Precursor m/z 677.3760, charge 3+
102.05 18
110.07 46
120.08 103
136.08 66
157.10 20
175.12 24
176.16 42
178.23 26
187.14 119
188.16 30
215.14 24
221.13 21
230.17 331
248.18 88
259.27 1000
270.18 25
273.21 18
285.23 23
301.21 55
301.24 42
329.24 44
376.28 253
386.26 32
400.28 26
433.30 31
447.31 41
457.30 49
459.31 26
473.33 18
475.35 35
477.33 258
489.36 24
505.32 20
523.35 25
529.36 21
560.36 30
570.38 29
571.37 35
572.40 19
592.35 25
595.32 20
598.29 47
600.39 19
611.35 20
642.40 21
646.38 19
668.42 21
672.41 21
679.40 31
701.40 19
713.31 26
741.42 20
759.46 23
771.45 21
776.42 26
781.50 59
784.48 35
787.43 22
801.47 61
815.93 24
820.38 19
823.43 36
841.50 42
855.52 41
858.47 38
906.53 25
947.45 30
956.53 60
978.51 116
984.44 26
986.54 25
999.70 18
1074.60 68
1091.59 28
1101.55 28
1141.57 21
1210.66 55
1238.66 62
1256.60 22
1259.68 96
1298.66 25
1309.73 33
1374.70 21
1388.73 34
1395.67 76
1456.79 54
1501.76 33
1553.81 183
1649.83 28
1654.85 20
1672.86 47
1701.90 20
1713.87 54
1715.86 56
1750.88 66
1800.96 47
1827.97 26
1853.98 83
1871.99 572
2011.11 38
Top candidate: not identified
Observed mass: 2029.106 Da

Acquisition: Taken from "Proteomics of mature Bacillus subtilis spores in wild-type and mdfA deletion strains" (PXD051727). Organism: Bacillus subtilis PY79. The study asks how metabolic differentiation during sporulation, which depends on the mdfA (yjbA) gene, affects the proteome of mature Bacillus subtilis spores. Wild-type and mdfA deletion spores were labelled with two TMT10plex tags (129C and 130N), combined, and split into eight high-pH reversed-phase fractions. Experimental condition: strain: PY79; material: mature spores; extract: high pH reversed-phase peptide fraction; fraction: 4. The proteins underwent trypsin digestion. Mass spectrometer: Orbitrap Fusion.